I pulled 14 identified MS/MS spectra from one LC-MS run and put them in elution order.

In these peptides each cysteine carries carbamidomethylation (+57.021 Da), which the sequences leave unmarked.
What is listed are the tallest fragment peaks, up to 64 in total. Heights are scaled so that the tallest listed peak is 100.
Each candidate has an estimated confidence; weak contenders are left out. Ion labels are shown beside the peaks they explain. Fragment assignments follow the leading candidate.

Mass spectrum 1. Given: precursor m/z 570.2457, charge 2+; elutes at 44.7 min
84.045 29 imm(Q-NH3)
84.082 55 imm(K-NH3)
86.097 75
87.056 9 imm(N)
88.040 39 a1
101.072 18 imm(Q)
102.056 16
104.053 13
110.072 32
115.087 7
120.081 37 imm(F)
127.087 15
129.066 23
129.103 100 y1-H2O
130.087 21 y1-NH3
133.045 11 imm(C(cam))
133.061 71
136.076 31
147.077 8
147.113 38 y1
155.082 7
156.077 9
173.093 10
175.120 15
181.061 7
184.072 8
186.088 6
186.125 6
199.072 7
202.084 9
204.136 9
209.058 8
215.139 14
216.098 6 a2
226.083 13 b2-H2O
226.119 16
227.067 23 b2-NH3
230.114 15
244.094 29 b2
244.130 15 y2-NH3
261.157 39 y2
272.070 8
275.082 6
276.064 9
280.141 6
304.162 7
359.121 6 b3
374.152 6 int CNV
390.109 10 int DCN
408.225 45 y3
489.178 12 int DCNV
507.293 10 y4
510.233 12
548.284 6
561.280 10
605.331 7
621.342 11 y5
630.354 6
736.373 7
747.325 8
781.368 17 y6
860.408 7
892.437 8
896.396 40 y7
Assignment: DQDCNVFNK
Confidence: very high, 99%
Close rivals: -
Matched intensity: 54% | Backbone bonds with an ion: 7 of 8 | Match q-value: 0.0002 | Protein match: cathepsin X (NEMVEDRAFT_v1g117697, A7SGN5)

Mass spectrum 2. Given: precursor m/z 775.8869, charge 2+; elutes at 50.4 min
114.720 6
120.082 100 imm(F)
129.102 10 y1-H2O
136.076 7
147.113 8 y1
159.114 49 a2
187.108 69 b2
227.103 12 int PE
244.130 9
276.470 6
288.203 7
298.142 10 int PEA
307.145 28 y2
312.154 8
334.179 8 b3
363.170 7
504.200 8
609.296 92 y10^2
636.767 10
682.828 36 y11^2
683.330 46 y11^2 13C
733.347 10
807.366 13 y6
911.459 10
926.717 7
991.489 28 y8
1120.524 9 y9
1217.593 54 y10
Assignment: SVFPEALNKEECK
Confidence: very high, 99%
Close rivals: -
Matched intensity: 86% | Backbone bonds with an ion: 7 of 12 | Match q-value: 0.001

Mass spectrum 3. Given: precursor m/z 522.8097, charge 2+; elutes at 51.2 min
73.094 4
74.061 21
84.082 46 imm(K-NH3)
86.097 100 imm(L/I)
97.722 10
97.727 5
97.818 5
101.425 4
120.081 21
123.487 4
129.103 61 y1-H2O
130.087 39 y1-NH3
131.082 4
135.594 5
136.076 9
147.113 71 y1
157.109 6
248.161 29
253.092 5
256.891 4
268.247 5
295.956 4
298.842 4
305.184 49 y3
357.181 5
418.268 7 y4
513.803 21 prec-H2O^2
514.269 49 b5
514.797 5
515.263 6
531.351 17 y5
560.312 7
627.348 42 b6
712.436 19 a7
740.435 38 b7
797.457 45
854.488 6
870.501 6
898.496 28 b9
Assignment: QKEAGLLSAK
Confidence: high, 90%
Close rivals: -
Matched intensity: 72% | Backbone bonds with an ion: 4 of 9 | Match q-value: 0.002 | Protein match: Coiled-coil domain-containing protein 57 (NEMVEDRAFT_v1g222292, A7T4P0)

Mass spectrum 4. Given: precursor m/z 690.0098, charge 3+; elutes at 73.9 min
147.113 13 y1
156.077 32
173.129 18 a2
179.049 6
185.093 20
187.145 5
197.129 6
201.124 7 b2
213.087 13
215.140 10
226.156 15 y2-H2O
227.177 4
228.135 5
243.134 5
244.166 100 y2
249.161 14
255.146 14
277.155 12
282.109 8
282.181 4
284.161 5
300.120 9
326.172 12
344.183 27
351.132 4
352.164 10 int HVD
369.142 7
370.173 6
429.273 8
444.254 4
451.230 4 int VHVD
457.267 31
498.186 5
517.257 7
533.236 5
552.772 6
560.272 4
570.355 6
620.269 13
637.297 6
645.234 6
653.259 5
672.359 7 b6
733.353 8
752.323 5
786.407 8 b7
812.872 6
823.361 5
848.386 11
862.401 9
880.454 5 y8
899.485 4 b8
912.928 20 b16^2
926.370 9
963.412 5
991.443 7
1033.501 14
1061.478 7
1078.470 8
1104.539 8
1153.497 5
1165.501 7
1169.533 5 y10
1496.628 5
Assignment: SIKDLDNICEGEVHVDPK
Confidence: high, 90%
Close rivals: -
Matched intensity: 32% | Backbone bonds with an ion: 7 of 17 | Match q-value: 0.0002 | Protein match: K Homology domain-containing protein (NEMVEDRAFT_v1g211503, A7SFJ6)

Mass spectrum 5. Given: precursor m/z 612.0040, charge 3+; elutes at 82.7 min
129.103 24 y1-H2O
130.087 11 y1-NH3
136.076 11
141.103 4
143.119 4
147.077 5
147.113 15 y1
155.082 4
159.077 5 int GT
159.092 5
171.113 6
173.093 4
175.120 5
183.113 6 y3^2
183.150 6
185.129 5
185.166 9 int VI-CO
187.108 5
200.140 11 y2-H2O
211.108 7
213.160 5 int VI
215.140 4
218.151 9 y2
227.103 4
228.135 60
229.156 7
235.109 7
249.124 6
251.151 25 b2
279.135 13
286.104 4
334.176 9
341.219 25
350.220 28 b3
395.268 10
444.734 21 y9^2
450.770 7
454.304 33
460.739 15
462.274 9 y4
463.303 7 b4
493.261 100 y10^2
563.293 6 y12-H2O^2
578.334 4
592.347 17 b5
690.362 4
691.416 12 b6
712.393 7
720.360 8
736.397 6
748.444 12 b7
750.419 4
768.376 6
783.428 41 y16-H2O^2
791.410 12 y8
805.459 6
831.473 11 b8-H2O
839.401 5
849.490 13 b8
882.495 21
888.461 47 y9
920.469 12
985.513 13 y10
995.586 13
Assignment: LHVIEVGTPPAGNSPFAK
Confidence: very high, 99%
Close rivals: -
Matched intensity: 56% | Backbone bonds with an ion: 13 of 17 | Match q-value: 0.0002 | Protein match: Clathrin heavy chain (NEMVEDRAFT_v1g163153, A7RVC0)

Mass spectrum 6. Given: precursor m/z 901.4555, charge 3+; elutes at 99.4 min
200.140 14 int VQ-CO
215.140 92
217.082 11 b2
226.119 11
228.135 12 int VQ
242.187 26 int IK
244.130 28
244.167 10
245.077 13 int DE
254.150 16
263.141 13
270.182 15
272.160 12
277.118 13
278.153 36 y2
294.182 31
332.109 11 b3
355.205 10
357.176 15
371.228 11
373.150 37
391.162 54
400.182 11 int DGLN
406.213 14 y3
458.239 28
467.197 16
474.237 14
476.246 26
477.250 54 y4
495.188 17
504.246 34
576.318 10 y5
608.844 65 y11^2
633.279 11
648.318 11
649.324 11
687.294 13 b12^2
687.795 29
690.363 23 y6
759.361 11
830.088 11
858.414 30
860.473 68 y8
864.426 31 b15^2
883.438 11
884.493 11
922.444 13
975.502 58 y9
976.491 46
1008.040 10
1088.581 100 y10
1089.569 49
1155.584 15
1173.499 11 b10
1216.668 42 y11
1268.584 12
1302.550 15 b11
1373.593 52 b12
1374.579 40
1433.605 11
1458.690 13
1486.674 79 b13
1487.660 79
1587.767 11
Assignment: TDDEAVQREEEAIKLDGLNVAQMK
Confidence: very high, 99%
Close rivals: -
Matched intensity: 45% | Backbone bonds with an ion: 14 of 23 | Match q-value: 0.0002 | Protein match: Histidine kinase/HSP90-like ATPase domain-containing protein (NEMVEDRAFT_v1g181671, A7RT97)

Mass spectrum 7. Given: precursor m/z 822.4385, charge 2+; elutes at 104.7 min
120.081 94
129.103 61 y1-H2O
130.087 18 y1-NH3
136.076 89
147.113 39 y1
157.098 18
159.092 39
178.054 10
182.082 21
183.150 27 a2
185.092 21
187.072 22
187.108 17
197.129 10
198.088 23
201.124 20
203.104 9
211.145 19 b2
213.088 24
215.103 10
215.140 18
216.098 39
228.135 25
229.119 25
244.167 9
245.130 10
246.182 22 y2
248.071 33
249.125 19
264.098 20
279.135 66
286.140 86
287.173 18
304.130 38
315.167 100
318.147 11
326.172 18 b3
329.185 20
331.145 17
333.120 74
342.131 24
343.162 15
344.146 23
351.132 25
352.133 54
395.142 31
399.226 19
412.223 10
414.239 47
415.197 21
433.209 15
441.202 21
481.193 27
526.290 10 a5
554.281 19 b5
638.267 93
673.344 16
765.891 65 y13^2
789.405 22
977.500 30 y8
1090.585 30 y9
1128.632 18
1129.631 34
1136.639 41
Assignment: IPDEVIDMVKEEVK
Confidence: high, 90%
Close rivals: -
Matched intensity: 18% | Backbone bonds with an ion: 7 of 13 | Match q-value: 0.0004 | Protein match: U6 snRNA-associated Sm-like protein LSm4 (LSM4, A7RTS4)

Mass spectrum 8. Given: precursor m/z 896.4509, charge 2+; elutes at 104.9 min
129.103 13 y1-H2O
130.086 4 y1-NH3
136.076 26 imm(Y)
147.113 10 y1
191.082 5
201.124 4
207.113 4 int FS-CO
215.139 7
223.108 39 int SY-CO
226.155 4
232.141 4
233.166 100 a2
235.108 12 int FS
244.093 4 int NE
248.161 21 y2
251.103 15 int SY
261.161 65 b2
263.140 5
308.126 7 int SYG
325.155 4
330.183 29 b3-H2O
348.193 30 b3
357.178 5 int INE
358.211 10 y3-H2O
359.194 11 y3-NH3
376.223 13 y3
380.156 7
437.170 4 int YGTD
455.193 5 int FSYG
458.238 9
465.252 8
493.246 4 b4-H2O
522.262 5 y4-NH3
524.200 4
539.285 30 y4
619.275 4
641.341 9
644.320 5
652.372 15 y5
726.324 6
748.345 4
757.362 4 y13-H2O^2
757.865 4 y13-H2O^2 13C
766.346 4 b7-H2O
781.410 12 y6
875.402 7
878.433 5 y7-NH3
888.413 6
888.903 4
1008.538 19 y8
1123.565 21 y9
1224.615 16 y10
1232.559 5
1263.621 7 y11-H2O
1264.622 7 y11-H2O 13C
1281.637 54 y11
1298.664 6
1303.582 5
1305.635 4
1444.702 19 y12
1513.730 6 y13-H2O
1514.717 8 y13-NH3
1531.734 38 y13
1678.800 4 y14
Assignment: IFSYGTDINELYQTK
Confidence: very high, 99%
Close rivals: -
Matched intensity: 85% | Backbone bonds with an ion: 13 of 14 | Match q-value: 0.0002 | Protein match: Uncharacterized protein (NEMVEDRAFT_v1g114899, A7SE54)

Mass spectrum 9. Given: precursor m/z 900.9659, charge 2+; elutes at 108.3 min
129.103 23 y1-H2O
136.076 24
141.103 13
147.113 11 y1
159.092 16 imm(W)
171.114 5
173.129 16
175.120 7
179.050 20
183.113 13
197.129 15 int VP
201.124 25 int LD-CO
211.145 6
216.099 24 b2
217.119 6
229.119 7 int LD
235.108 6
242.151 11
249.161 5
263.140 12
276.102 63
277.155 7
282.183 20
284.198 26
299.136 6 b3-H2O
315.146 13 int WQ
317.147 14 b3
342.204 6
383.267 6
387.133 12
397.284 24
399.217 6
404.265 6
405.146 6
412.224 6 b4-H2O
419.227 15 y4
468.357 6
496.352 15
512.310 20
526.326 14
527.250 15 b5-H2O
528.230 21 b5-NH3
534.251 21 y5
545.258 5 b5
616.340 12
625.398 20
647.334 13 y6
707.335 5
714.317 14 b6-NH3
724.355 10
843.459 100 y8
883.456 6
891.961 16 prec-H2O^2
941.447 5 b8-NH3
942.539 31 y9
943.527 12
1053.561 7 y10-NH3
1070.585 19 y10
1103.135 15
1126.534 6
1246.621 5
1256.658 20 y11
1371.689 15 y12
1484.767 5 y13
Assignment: QSTLDWQVPVIDASNK
Confidence: very high, 99%
Close rivals: -
Matched intensity: 51% | Backbone bonds with an ion: 11 of 15 | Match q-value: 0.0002 | Protein match: Coatomer subunit delta (NEMVEDRAFT_v1g222121, A7T498)

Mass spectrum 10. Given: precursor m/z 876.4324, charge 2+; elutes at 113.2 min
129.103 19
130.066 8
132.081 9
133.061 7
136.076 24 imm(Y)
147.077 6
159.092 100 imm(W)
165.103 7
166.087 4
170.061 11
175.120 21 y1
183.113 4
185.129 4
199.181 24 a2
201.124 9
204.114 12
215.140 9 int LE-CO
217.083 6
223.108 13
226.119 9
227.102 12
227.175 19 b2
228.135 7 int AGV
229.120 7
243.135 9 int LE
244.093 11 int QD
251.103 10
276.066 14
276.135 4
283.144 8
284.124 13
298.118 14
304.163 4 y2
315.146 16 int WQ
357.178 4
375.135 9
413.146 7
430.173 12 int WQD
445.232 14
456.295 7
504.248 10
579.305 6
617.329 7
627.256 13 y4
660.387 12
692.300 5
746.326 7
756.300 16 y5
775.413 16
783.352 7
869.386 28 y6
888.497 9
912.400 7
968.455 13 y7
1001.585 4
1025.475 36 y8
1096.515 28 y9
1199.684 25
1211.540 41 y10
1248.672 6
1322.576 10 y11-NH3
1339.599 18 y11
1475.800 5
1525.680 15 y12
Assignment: ILWQDAGVLECYER
Confidence: very high, 99%
Close rivals: -
Matched intensity: 55% | Backbone bonds with an ion: 11 of 13 | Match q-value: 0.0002 | Protein match: Guanine nucleotide-binding protein G(s) subunit alpha (NEMVEDRAFT_v1g158666, A7RHA6)

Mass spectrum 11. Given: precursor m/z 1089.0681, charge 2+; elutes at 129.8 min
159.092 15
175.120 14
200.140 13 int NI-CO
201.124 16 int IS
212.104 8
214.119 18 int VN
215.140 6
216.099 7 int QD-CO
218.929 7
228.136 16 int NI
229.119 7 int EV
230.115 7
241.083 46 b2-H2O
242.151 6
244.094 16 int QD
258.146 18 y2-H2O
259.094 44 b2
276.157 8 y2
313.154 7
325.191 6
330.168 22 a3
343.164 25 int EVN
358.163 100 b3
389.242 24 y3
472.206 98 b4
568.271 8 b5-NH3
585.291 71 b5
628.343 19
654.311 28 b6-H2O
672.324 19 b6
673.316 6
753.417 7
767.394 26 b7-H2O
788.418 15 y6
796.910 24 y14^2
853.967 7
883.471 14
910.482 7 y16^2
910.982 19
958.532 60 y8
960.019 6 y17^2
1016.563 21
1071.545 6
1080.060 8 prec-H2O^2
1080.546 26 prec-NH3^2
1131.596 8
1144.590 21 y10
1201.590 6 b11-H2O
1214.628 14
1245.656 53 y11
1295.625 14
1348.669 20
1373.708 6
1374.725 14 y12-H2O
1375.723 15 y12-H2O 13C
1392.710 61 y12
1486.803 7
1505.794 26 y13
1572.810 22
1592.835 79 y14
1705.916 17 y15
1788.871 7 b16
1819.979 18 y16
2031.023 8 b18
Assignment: [Acetyl]-SEVNISLFTADGLRQDLEK
Confidence: very high, 99%
Close rivals: -
Matched intensity: 81% | Backbone bonds with an ion: 13 of 18 | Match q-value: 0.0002 | Protein match: Uncharacterized protein (NEMVEDRAFT_v1g206996, A7S577)

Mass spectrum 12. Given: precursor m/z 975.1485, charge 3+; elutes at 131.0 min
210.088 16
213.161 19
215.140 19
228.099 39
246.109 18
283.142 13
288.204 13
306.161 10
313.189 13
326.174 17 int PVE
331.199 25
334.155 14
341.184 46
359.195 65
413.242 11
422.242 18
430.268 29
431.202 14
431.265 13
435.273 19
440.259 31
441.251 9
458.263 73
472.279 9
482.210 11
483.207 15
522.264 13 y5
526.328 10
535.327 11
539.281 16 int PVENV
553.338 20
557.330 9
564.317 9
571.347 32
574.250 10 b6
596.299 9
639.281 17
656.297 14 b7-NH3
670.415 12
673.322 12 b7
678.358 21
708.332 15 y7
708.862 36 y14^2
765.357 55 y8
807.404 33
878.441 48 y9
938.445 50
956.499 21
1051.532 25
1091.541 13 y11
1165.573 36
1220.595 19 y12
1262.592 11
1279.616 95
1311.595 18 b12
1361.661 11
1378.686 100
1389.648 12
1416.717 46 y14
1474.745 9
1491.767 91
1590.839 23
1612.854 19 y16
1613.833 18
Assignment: ASNTAEVYFDNVPVPVENVLGGEGNGFK
Confidence: high, 90%
Close rivals: -
Matched intensity: 22% | Backbone bonds with an ion: 10 of 27 | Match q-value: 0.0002 | Protein match: Very long-chain specific acyl-CoA dehydrogenase, mitochondrial (NEMVEDRAFT_v1g226991, A7SA87)

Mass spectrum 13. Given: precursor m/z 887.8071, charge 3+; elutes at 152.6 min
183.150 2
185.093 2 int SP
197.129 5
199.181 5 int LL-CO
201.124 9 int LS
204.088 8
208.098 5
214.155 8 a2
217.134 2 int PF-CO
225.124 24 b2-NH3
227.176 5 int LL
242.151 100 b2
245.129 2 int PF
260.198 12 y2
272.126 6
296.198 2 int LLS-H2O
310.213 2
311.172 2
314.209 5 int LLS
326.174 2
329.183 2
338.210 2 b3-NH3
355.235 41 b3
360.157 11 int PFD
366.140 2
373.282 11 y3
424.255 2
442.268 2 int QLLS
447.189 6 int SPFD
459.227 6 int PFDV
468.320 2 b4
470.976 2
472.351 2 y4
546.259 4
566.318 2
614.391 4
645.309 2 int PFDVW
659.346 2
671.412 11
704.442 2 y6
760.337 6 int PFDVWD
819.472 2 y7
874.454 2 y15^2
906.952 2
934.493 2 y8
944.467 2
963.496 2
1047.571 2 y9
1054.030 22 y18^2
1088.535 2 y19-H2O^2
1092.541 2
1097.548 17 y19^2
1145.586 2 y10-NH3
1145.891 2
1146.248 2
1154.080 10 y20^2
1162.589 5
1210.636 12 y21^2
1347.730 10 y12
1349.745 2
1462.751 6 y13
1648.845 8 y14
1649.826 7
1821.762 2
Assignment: LQLLSPFDVWDGKDLDDMTVLIK
Confidence: very high, 99%
Close rivals: -
Matched intensity: 81% | Backbone bonds with an ion: 15 of 22 | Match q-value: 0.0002 | Protein match: aconitate hydratase (NEMVEDRAFT_v1g179073, A7RKR4)

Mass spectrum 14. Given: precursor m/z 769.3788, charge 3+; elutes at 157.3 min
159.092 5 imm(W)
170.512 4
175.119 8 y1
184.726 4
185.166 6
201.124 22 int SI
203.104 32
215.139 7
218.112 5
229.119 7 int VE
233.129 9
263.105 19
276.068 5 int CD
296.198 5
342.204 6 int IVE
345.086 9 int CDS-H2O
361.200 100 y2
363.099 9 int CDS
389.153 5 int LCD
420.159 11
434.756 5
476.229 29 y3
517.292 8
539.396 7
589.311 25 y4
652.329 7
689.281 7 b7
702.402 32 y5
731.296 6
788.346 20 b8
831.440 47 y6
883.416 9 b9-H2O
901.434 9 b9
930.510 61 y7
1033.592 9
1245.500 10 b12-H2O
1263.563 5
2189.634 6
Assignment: SGGTEEQVLCDSIVELIDWR
Confidence: very high, 99%
Close rivals: -
Matched intensity: 73% | Backbone bonds with an ion: 10 of 19 | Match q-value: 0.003 | Protein match: PH domain-containing protein (NEMVEDRAFT_v1g239456, A7RMV2)

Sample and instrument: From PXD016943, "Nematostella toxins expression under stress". The analysed material came from Nematostella vectensis. Sample details: material: whole polyps (3 females pooled); strain: North Carolina population; treatment: control (20 °C, normal conditions). Enzyme used for proteolysis: trypsin. Peptides were fragmented with HCD and the spectra were recorded on Q Exactive.